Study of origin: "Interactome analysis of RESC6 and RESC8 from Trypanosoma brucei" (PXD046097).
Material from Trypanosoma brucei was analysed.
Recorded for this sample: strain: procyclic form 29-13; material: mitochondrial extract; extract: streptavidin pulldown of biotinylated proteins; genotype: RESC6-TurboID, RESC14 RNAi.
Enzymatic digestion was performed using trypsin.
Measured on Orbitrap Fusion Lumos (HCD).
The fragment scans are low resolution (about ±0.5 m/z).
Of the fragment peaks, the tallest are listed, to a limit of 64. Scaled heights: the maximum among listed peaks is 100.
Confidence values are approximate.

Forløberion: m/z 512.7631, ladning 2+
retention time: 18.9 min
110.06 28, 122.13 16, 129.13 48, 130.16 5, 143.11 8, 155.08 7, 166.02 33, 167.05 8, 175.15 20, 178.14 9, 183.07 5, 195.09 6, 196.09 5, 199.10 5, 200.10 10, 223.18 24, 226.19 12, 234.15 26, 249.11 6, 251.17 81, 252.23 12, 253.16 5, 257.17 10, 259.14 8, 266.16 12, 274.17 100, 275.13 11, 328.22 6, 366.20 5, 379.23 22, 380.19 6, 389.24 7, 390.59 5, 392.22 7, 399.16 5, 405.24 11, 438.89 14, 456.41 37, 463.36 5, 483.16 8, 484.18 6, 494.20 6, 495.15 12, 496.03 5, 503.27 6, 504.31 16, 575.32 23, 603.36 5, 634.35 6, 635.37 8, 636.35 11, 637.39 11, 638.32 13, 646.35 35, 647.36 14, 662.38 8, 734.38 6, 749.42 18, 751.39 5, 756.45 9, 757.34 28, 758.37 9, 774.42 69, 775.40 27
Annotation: y2 at 274.17, b2 at 251.17, y7 at 774.42, y8^2 at 456.41, y6 at 646.35, imm H at 110.06, y7-17 at 757.34, y7+i at 775.40, a2 at 223.18, y5 at 575.32, b3 at 379.23, y1 at 175.15, y6+i at 647.36, b6 at 636.35, y2-17 at 257.17, y7-17+i at 758.37, y3 at 389.24, b3+i at 380.19, b7-17 at 734.38, b7 at 751.39
Proposed peptide: LHQAGEDVR
Match probability: 99%
Lower-ranked matches: none found
Modified residues: none; Precursor error: +1.8 ppm; Source protein: Dynein heavy chain, putative (Tb03.27F10.490, Q57WX6); Protein positions: 3152-3160; Residues the ladder does not order: G5-E6